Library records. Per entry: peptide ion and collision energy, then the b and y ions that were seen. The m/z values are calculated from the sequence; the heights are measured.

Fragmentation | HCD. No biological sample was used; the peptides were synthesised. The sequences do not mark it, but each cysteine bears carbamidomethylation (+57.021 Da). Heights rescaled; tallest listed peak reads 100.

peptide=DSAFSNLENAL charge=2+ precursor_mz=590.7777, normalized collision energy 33
132.102,100.0 y1
203.066,48.1 b2
203.139,44.4 y2
274.103,35.8 b3
317.182,7.4 y3
421.172,14.8 b4
446.225,6.2 y4
508.204,7.4 b5
559.309,6.2 y5
622.247,7.4 b6
735.331,19.8 b7
864.373,7.4 b8
1049.453,7.4 b10

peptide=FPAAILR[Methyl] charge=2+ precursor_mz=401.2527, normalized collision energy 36
189.135,29.0 y1
245.128,6.0 b2
302.219,8.0 y2
316.166,1.0 b3
327.719,13.0 y6²⁺
415.303,14.0 y3
486.340,57.0 y4
557.377,100.0 y5
654.430,19.0 y6

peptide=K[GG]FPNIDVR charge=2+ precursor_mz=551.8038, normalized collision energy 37
175.119,11.0 y1
274.187,55.0 y2
357.201,5.0 y6²⁺
357.700,1.0 b5²⁺
389.214,4.0 y3
390.214,8.0 b2
502.298,2.0 y4
616.341,6.0 y5
713.394,100.0 y6
714.393,26.0 b5
860.462,16.0 y7